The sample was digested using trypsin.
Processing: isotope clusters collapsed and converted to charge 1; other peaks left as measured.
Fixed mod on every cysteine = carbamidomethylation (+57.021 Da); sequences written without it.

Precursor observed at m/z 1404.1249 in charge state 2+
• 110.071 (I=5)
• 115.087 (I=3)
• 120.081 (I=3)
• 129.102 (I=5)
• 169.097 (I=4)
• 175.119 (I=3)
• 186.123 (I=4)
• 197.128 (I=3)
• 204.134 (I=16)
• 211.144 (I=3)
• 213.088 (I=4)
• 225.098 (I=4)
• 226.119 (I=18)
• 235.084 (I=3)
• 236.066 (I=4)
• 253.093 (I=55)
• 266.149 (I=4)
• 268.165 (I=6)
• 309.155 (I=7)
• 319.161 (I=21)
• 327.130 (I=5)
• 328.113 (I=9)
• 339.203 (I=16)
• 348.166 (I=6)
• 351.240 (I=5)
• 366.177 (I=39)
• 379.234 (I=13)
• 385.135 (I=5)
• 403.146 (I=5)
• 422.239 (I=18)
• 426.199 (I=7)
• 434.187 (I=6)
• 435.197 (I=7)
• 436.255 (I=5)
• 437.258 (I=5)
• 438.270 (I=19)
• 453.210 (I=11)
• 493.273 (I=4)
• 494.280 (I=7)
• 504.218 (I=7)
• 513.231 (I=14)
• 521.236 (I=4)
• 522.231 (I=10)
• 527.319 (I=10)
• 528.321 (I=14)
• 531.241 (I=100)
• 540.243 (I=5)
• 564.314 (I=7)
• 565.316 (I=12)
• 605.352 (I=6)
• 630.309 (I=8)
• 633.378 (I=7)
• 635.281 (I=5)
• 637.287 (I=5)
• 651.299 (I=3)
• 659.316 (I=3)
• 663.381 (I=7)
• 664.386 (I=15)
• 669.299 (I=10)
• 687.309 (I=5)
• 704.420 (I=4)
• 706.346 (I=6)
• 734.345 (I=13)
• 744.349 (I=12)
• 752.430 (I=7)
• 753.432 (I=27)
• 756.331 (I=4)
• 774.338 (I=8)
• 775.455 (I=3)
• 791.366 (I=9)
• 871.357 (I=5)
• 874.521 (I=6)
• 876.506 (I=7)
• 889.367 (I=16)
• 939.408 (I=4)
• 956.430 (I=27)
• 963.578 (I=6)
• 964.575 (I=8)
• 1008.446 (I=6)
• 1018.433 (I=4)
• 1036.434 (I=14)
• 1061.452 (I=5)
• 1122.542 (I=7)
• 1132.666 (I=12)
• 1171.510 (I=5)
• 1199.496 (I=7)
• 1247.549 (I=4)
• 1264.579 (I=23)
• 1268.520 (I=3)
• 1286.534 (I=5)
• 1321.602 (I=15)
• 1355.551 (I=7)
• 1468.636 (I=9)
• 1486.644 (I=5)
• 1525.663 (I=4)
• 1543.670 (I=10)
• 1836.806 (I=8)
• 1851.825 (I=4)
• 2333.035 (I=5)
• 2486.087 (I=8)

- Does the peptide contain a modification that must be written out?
  Modifications to report: none.

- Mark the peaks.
  H immonium (110.071) | F immonium (120.081) | y1-H2O (129.102) | y2-H2O (186.123) | int(VP) (197.128) | y2 (204.134) | int(PD) (213.088) | a2 (225.098) | b2-H2O (235.084) | b2 (253.093) | int(LGP) (268.165) | int(PPN) (309.155) | y3 (319.161) | int(NPD) (327.130) | int(PDD) (328.113) | b3-H2O (348.166) | b3 (366.177) | int(PDDG) (385.135) | int(PDNV) (426.199) | y4 (434.187) | b4-H2O (435.197) | b4 (453.210) | y5-H2O (513.231) | int(PPNPD) (521.236) | b5-H2O (522.231) | y5 (531.241) | b5 (540.243) | y6 (630.309) | int(PPNPDN) (635.281) | a6 (659.316) | b6-H2O (669.299) | b6 (687.309) | y7 (744.349) | b7-H2O (756.331) | b7 (774.338) | b8-H2O (871.357) | b8 (889.367) | y9-NH3 (939.408) | y9 (956.430) | y19-H2O^2+ (1008.446) | b9-H2O (1018.433) | b9 (1036.434) | a10 (1171.510) | b10 (1199.496) | y12-NH3 (1247.549) | y12 (1264.579) | b11-H2O (1268.520) | b11 (1286.534) | y13 (1321.602) | b12-H2O (1355.551) | b13-H2O (1468.636) | b13 (1486.644) | b14-H2O (1525.663) | b14 (1543.670) | b17 (1851.825)

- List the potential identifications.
    DHLSSFSDFYSSLGPPNPDNVPDDGK 0.99